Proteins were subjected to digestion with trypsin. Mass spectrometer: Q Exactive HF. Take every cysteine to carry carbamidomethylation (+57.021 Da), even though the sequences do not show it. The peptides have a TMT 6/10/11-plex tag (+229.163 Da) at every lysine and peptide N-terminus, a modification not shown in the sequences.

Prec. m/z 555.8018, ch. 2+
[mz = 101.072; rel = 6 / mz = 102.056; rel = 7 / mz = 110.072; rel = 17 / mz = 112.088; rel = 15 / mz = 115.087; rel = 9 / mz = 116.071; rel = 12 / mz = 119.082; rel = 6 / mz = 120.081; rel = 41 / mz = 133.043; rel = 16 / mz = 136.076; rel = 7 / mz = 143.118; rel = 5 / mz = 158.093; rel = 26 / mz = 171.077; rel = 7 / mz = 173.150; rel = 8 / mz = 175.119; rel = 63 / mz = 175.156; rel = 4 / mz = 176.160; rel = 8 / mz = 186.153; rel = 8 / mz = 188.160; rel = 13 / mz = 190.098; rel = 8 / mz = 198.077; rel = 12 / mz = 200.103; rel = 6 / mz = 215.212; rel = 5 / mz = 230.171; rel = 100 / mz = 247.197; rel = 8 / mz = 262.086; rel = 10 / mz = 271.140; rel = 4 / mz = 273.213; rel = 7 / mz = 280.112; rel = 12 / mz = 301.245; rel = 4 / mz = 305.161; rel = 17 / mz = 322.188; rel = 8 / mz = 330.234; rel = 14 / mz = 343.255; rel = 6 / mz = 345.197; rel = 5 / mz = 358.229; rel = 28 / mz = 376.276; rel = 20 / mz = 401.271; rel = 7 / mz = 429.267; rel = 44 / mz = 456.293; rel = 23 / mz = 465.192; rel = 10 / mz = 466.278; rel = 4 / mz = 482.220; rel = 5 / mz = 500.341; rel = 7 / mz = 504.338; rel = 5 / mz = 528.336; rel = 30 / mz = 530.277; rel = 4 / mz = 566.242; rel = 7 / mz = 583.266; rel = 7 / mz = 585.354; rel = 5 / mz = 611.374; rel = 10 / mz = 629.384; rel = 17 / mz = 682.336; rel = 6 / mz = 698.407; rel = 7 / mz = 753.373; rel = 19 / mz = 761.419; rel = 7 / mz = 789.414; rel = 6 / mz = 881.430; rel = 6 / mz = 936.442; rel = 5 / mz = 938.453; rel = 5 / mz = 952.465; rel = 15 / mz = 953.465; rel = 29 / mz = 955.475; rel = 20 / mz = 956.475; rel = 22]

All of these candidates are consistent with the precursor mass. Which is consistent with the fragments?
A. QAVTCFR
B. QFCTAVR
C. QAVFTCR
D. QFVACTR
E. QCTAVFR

Answer A: QAVTCFR. How many b and y ions does each candidate match? 11 for A, 3 for B, 7 for C, 3 for D and 5 for E.

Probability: 0.99
Annotation: y1 +R (175.119) | y2 +F (322.188) | y3 +C (482.220) | y4 +T (583.266) | y5 +V (682.336) | y6 +A (753.373) | b1 +Q (358.229) | b2 +A (429.267) | b3 +V (528.336) | b4 +T (629.384) | b5 +C (789.414) | y1-NH3 (158.093) | y2-NH3 (305.161) | y3-NH3 (465.192) | y4-NH3 (566.242) | b4-H2O (611.374) | a1 (330.234) | a2 (401.271) | a3 (500.341) | a5 (761.419) | internal TC (262.086) | Q immonium (101.072) | R-NH3 immonium (112.088) | F immonium (120.081) | C(cam) immonium (133.043) | intact tag (230.171)